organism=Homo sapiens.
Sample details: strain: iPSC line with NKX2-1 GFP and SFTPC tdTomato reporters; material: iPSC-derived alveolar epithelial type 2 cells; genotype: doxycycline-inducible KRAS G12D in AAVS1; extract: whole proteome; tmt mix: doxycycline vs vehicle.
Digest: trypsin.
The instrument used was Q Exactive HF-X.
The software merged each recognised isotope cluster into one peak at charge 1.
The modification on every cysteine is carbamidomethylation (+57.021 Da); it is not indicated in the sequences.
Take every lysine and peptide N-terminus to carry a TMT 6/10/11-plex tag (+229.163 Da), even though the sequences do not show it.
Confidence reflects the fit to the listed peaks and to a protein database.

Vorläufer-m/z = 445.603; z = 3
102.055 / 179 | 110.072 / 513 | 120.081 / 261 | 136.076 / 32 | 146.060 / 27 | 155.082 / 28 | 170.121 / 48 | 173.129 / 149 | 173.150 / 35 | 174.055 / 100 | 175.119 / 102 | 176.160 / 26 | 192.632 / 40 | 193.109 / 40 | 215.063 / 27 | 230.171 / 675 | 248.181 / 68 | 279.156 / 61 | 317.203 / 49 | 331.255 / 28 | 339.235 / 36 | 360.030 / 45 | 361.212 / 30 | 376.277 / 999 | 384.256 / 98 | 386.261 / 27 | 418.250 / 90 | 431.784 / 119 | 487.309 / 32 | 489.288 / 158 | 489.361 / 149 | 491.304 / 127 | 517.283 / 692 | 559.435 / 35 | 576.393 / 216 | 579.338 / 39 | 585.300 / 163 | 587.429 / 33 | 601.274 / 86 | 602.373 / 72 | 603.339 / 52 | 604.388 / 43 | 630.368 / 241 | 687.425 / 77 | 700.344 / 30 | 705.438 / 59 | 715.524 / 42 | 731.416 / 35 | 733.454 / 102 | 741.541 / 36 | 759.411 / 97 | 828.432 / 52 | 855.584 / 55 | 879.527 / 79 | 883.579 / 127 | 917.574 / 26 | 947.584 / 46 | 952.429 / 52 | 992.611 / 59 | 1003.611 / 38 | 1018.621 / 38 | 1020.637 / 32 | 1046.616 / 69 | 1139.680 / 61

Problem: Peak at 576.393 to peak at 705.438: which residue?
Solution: The gap amounts to 129.045; the matching residue is glutamate (E) at residue mass 129.043.

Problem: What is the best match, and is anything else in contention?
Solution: SEALESIK - near certain

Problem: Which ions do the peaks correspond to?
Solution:
- imm(E), 102.06
- tag ion, 230.17
- b1+, 317.20
- y1+, 376.28
- a2+, 418.25
- a3+, 489.29
- y2+, 489.36
- b3+, 517.28
- y3+, 576.39
- a4+, 602.37
- b4+, 630.37
- y4-H2O+, 687.43
- y4+, 705.44
- a5+, 731.42
- b5+, 759.41
- b6-H2O+, 828.43

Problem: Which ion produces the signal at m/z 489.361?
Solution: The peak at m/z 489.361 belongs to y2+, i.e. the last 2 residues (IK), charge 1+.

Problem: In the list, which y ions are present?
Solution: y1, y2, y3 and y4.

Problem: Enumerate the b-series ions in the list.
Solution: b1, b3, b4 and b5.

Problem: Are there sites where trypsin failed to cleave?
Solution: Zero.